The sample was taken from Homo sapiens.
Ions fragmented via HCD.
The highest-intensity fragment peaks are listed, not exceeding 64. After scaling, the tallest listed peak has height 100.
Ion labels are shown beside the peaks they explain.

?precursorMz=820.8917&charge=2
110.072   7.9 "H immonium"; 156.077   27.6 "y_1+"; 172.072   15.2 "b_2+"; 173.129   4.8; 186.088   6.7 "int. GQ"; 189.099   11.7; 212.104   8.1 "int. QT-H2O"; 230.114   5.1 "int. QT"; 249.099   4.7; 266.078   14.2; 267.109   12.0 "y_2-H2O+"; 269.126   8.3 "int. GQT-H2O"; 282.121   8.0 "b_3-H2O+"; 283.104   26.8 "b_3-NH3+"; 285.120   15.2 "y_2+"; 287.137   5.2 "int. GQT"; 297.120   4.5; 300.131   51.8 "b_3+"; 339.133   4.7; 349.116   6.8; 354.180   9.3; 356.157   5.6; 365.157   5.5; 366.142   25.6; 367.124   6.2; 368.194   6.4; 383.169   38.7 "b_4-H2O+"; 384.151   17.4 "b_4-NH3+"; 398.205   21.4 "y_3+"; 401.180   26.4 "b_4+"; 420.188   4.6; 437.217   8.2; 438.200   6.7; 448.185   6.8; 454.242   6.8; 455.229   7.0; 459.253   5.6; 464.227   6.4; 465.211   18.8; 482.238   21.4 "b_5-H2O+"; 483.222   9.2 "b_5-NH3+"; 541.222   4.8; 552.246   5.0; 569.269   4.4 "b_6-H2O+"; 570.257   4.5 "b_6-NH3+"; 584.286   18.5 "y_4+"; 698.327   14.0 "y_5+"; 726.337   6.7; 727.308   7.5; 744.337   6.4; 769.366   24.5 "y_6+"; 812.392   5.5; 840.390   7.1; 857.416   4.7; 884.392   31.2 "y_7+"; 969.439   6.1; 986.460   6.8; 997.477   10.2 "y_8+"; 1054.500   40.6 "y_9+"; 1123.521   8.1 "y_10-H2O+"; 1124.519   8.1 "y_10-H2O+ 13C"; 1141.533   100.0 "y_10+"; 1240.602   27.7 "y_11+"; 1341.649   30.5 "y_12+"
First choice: NGQTVSGLDANWLEH (99%)
Modifications: none | Elemental formula: C70H105N21O25 | Monoisotopic mass: 1639.7590 Da | Source protein: Raftlin (RFTN1, Q14699) | Measured neutral mass: 1639.769 Da